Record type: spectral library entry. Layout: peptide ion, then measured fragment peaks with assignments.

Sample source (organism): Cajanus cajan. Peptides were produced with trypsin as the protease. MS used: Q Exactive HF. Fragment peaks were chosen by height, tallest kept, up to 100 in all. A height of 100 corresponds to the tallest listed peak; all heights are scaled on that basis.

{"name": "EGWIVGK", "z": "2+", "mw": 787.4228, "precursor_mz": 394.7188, "peak_list": [[659.386,3,"y6"],[602.366,2,"y5"],[601.331,5],[541.346,1],[504.277,2],[468.224,2,"b4-18"],[440.229,7],[416.287,23,"y4"],[382.219,2],[375.235,2],[373.151,1,"b3"],[357.191,4,"internal GWI"],[355.140,20,"b3-18"],[337.128,5],[327.145,13],[309.135,4],[303.203,60,"y3"],[300.171,4,"internal WI"],[293.173,4,"y5-17(2+)"],[288.204,1],[283.143,1],[272.176,14,"internal WI-28"],[255.149,5],[244.108,10,"internal GW"],[227.154,2],[227.102,2],[223.135,6],[216.113,4,"internal GW-28"],[213.160,3,"internal IV"],[204.134,100,"y2"],[199.180,2],[187.108,10,"y2-17"],[187.087,27],[186.124,20,"y2-18"],[185.165,7,"internal IV-28"],[175.119,4],[170.060,15],[169.097,3],[169.076,3],[169.061,11,"b2-18"],[159.113,2],[159.092,70,"W immonium"],[159.077,2,"a2"],[158.092,2],[157.097,2,"internal VG"],[147.113,24,"y1"],[142.065,2],[141.102,5],[141.066,5],[136.076,3],[132.081,12],[130.086,17,"y1-17"],[130.065,9]]}
Confidence in the match: 99%

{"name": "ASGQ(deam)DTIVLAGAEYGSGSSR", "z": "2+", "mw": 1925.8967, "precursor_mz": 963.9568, "peak_list": [[1582.768,7,"y16"],[1471.749,1],[1467.744,8,"y15"],[1366.696,16,"y14"],[1253.611,99,"y13"],[1235.602,2,"y13-18"],[1154.542,96,"y12"],[1136.532,2,"y12-18"],[1041.459,94,"y11"],[1023.450,5,"y11-18"],[970.422,100,"y10"],[953.404,2,"y10-17"],[952.414,5,"y10-18"],[913.400,16,"y9"],[842.363,13,"y8"],[815.420,1],[773.368,7,"b8"],[766.366,2],[755.355,7,"b8-18"],[737.401,3],[713.321,23,"y7"],[710.336,1],[709.353,1],[702.332,4],[696.296,2,"y7-17"],[695.311,1,"y7-18"],[684.320,2],[674.299,7,"b7"],[656.287,13,"b7-18"],[646.303,4,"a7"],[642.272,1],[638.280,7],[629.279,4],[628.294,5],[611.815,1],[611.265,7],[603.262,2],[597.249,1],[587.307,1],[585.250,10],[575.268,1],[567.241,4],[561.217,10,"b6"],[550.259,11,"y6"],[549.226,1],[543.204,14,"b6-18"],[533.231,4,"y6-17"],[528.231,2],[525.192,8],[521.232,3,"y11(2+)"],[499.180,1],[498.221,2],[498.184,1],[493.237,5,"y5"],[490.179,5],[480.173,1],[476.211,1,"y5-17"],[472.169,6],[460.167,10,"b5"],[454.156,6],[442.157,5,"b5-18"],[429.235,4,"internal DTIV"],[413.203,3],[406.204,6,"y4"],[406.136,1],[403.147,2,"internal GQ(deam)DT"],[389.130,15,"internal SGQ(deam)D"],[385.135,2],[383.227,1],[371.120,2],[357.140,1],[355.196,1],[345.140,5,"b4"],[330.165,4,"internal DTI"],[328.114,2,"b4-17"],[327.130,2,"b4-18"],[317.146,2,"a4"],[314.207,1,"internal TIV"],[312.155,7,"internal DTI-18"],[302.578,4],[302.098,7,"internal GQ(deam)D"],[300.118,1],[284.161,2],[284.088,2],[274.103,5,"internal SGQ(deam)"],[262.151,2,"y2"],[245.077,4,"internal Q(deam)D"],[222.034,5],[222.020,13],[217.082,1,"internal DT"],[215.139,2,"internal TI"],[201.087,1,"internal AE"],[199.072,1,"internal DT-18"],[198.087,4,"b3-18"],[197.128,2,"internal TI-18"],[187.144,3,"internal TI-28"],[187.071,6,"internal GQ(deam)"],[175.119,7,"y1"],[159.077,2,"b2"],[141.066,2,"b2-18"]]}
Confidence in the match: 95%

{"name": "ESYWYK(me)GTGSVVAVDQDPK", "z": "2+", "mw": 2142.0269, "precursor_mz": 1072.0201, "peak_list": [[1899.872,25,"b17"],[1881.870,7,"b17-18"],[1656.786,12,"b15"],[1541.760,6,"b14"],[1530.750,14],[1529.755,2],[1442.691,7,"b13"],[1429.714,8],[1428.703,4],[1424.688,1,"b13-18"],[1415.726,2],[1414.742,2,"y14"],[1412.685,2],[1371.666,9,"b12"],[1334.657,5],[1272.625,15,"y13"],[1256.596,10],[1255.594,9],[1254.586,6,"b11-18"],[1244.593,2],[1173.520,4,"b10"],[1171.599,7],[1155.515,4,"b10-18"],[1144.560,10],[1114.580,1,"y11"],[1087.534,2],[1086.493,2,"b9"],[1063.511,4,"precursor-17(2+)"],[1063.021,2,"precursor-18(2+)"],[1029.472,5,"b8"],[1017.510,6],[1016.498,5],[1011.464,2,"b8-18"],[928.511,2],[928.417,5,"b7"],[917.433,11],[901.408,2],[871.470,3],[829.457,5],[806.441,1],[803.390,4],[789.420,2,"y15(2+)"],[772.385,7,"y7"],[729.285,2,"b5"],[711.276,1,"b5-18"],[708.375,2],[704.321,7],[701.347,4,"y6"],[697.354,1],[687.294,6],[643.379,2],[613.331,6],[602.279,9,"y5"],[596.304,2],[578.257,1,"b10-18(2+)"],[576.262,11],[572.303,2],[568.310,2],[566.224,6,"b4"],[554.292,2],[552.276,2],[548.214,4,"b4-18"],[545.264,2],[529.227,2],[487.252,6,"y4"],[483.220,2],[470.226,4,"y4-17"],[469.240,4,"y4-18"],[465.210,3],[441.245,4],[430.158,2],[390.198,2],[386.203,2],[380.145,9,"b3"],[362.134,6,"b3-18"],[359.193,4,"y3"],[359.119,4,"internal DQD"],[353.218,2],[350.151,2,"internal YW"],[341.182,2,"y3-18"],[315.166,6],[306.181,5,"internal YK(me)"],[302.553,3],[299.171,2],[284.196,5],[275.171,5],[258.145,7],[254.149,2],[244.166,100,"y2"],[244.093,3,"internal DQ"],[227.139,2,"y2-17"],[226.155,17,"y2-18"],[223.355,11],[202.083,2],[186.087,9],[159.092,8,"W immonium"],[147.113,13,"y1"],[143.118,8],[136.076,9,"Y immonium"],[130.086,6,"y1-17"]]}
Confidence in the match: 90%

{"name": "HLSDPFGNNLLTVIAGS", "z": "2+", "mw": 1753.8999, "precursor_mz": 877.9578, "peak_list": [[1539.719,5],[1426.641,14],[1410.627,3],[1409.605,4],[1408.724,16,"b13"],[1390.715,5,"b13-18"],[1309.648,10,"b12"],[1291.645,39,"b12-18"],[1240.566,29],[1223.539,9],[1208.608,16,"b11"],[1205.533,2],[1191.579,2,"b11-17"],[1180.619,2,"a11"],[1126.523,52],[1108.514,2],[1095.522,32,"b10"],[1078.501,2,"b10-17"],[1069.501,27],[1067.529,2,"a10"],[982.437,41,"b9"],[972.446,5],[972.025,7],[965.409,6,"b9-17"],[923.396,2],[868.398,14,"b8"],[841.409,25],[839.440,2],[823.395,2],[784.386,8],[754.356,2,"b7"],[697.329,13,"b6"],[696.800,2],[695.860,2,"b13-18(2+)"],[685.318,37],[681.862,3],[661.305,3],[655.334,9,"b12(2+)"],[646.327,13,"b12-18(2+)"],[643.323,2,"internal PFGNNL"],[637.811,11],[629.298,3],[628.806,3],[589.282,2],[548.264,37,"b10(2+)"],[539.756,5,"b10-17(2+)"],[539.223,8],[538.252,14],[535.255,2],[534.268,6],[520.241,7],[514.303,7],[511.233,2],[491.722,26,"b9(2+)"],[469.211,3],[453.209,15,"b4"],[442.211,2],[440.159,7],[433.209,2],[417.214,7],[414.215,7],[409.209,16],[385.190,3],[358.150,2],[357.196,2],[347.193,2,"y4"],[329.182,2,"y4-18"],[328.223,18,"internal LLT"],[314.207,2,"internal LTV"],[310.213,7,"internal LLT-18"],[301.129,6],[300.171,14],[296.197,2,"internal LTV-18"],[286.122,3],[284.103,8],[283.202,2],[277.118,10],[272.175,14],[262.140,8],[251.150,8,"b2"],[234.109,2,"y3"],[216.098,7,"y3-18"],[215.139,85],[214.098,2],[201.123,6],[197.128,3],[187.144,100],[187.087,6],[185.129,7],[173.128,2],[170.060,2],[163.071,3,"y2"],[159.092,33],[157.134,2],[147.113,6],[145.061,2,"y2-18"],[141.102,17],[132.081,3],[130.086,6],[130.065,7]]}
Confidence in the match: 99%